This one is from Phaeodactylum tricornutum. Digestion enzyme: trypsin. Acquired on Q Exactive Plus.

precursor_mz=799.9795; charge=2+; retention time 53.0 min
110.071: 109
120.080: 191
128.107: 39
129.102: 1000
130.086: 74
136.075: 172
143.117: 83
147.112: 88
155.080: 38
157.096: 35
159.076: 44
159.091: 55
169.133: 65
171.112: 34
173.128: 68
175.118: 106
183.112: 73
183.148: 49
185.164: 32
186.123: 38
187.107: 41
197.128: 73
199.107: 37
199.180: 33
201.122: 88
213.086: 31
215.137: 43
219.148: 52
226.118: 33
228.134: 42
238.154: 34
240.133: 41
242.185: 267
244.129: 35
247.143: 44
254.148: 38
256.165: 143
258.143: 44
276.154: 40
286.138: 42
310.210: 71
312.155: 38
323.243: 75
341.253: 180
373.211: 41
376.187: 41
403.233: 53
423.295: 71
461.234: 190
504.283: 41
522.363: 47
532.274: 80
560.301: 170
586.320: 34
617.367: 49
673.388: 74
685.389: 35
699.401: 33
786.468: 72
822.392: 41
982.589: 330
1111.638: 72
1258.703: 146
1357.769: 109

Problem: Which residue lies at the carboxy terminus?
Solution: K, lysine.

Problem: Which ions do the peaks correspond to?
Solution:
mz,ion
120.080,immonium F
129.102,y1-H2O
130.086,y1-NH3
147.112,y1
242.185,b2
258.143,y2-H2O
276.154,y2
310.210,internal PVL
323.243,b3-H2O
341.253,b3
376.187,internal VFE
423.295,internal PVLI
461.234,y4
504.283,internal KVFE
522.363,internal PVLIV
560.301,y5
617.367,b5
673.388,y6
786.468,y7
982.589,y9
1111.638,y10
1258.703,y11
1357.769,y12

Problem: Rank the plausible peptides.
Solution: LKVFEPVLIVGQEK [secure]

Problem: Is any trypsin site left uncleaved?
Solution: It contains 1, located after K2.

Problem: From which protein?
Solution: 40S ribosomal protein S16 (PHATRDRAFT_17519, B7FPK3), residues 46 to 59.